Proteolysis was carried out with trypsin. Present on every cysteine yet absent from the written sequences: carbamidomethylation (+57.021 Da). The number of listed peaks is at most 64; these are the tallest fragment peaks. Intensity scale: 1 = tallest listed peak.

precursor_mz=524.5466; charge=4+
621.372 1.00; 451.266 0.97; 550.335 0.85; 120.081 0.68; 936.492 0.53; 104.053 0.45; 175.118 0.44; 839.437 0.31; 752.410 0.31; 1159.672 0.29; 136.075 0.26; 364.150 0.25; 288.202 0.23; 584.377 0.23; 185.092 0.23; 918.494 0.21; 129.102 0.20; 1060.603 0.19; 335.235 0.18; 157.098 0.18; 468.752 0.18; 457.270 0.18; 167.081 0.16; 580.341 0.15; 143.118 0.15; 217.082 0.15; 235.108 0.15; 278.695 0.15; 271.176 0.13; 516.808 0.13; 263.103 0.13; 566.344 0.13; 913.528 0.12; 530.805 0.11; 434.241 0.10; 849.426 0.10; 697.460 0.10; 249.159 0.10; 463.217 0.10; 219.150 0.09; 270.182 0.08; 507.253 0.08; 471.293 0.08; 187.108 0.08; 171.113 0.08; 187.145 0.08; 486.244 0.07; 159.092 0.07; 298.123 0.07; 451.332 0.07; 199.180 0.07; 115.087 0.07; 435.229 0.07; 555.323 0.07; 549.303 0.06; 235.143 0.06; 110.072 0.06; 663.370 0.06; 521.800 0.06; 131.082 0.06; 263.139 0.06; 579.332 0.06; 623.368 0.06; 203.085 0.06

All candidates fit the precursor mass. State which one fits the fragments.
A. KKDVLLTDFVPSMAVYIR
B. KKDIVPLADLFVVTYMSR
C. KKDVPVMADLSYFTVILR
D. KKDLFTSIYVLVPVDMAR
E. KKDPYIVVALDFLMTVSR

Candidate A. The number of matched b and y ions is 19 for A, 3 for B, 5 for C, 2 for D and 4 for E.

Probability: 99%
Matched peaks: 621.372 y5; 451.266 y3; 550.335 y4; 120.081 F immonium; 936.492 y8; 104.053 M immonium; 175.118 y1; 839.437 y7; 752.410 y6; 1159.672 b10; 136.075 Y immonium; 364.150 internal-TDF; 288.202 y2; 584.377 b5; 185.092 internal-PS; 918.494 y8-H2O; 129.102 b2²⁺; 1060.603 b9; 157.098 internal-PS-CO; 468.752 y8²⁺; 457.270 b8²⁺; 167.081 internal-PS-H2O; 580.341 b10²⁺; 143.118 internal-AV-CO; 217.082 internal-TD; 235.108 internal-DF-CO; 271.176 y2-NH3; 263.103 internal-DF; 913.528 b8; 530.805 b9²⁺; 434.241 y3-NH3; 697.460 b6; 463.217 internal-TDFV; 471.293 b4; 171.113 internal-AV; 235.143 internal-VY-CO; 663.370 b12-H2O²⁺; 521.800 b9-H2O²⁺; 263.139 internal-VY; 203.085 internal-MA